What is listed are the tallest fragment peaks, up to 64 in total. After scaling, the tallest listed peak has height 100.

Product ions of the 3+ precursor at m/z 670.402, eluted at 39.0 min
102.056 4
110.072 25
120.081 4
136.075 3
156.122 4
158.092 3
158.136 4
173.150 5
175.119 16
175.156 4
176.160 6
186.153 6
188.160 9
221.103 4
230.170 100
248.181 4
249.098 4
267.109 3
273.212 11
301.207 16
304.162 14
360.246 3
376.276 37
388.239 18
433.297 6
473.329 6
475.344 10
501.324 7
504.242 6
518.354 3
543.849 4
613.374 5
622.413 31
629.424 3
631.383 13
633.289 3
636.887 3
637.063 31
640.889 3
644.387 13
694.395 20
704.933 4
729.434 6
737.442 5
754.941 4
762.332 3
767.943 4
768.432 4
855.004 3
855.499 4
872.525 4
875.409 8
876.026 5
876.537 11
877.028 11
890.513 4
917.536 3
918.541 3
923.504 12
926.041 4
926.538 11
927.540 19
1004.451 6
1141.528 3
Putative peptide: [+229.1629]-ASIK[+100.0160]K[+229.1629]GEDFVK[+229.1629] 0.90
Intensity explained: 50%
From protein: Malate dehydrogenase, mitochondrial (Mdh2, P08249)
Position in protein: 325-335
Protein's organism: Mus musculus
Neutral mass: 2008.184 Da
Fragment annotation:
| m/z | ion |
|---|---|
| 376.28 | y1 |
| 475.34 | y2 |
| 622.41 | y3 |
| 737.44 | y4 |
| 923.50 | y6 |
| 640.89 | y7++ |
| 754.94 | y8++ |
| 855.00 | y10++ |
| 301.21 | b1 |
| 388.24 | b2 |
| 501.32 | b3 |
| 729.43 | b4 |
| 543.85 | b5++ |
| 636.89 | b7++ |
| 694.40 | b8++ |
| 273.21 | a1 |
| 360.25 | a2 |
| 473.33 | a3 |
| 102.06 | imm. E |
| 120.08 | imm. F |
| 230.17 | intact tag |
| 855.50 | y10++ isotope |

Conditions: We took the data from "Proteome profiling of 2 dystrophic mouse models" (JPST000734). Species: Mus musculus. Experimental condition: strain: C57BL/6 background; material: tibialis anterior muscle; health: mixed: healthy and Duchenne muscular dystrophy models; multiplexed genotypes: wild type, mdx, mdx52 (3 mice each); fraction: IEF fraction 68. The peptides come from proteins digested with trypsin. Recorded with HCD fragmentation (instrument: Q Exactive).